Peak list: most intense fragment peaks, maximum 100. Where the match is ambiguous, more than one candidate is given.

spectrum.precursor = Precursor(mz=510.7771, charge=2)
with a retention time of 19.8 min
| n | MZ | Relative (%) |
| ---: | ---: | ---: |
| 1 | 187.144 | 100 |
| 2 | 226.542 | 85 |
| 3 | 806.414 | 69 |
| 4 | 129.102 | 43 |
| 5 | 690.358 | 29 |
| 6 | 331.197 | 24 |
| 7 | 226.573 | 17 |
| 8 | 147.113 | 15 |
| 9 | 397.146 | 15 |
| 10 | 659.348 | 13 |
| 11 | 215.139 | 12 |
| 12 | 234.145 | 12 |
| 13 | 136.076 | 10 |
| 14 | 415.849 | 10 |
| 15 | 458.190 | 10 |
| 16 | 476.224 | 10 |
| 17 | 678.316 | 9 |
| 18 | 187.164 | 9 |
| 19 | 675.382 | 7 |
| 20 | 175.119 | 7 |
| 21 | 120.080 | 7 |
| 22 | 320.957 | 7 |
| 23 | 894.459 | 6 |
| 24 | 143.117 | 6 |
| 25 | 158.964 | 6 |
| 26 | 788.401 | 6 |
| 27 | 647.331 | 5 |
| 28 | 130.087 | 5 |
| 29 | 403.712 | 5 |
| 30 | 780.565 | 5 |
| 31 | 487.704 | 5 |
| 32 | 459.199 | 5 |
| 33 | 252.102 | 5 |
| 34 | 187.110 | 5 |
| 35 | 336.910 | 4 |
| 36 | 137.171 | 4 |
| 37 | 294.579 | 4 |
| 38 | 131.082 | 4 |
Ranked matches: {"TIFGRDPSK": "99%"}
Modifications: none
Matched intensity: 58%
Bond coverage: 5 of 8
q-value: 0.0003
Precursor neutral mass: 1019.540 Da
Order taken from the database: T1-I2, G4-D6
Fragment matches: y1 147.113, y2 234.145, y3 331.197, y6 659.348, y7 806.414, y7++ 403.712, b2 215.139, b6 690.358, y1-H2O 129.102, y1-NH3 130.087, y7-H2O 788.401, a2 187.144, internal-FGRD 476.224, Imm-F 120.080

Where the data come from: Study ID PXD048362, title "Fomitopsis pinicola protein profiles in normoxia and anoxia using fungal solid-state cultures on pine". Sampled organism(s): Fomitopsis pinicola. Proteins were cut into peptides with trypsin. What were the spectra measured on? Orbitrap Exploris 480.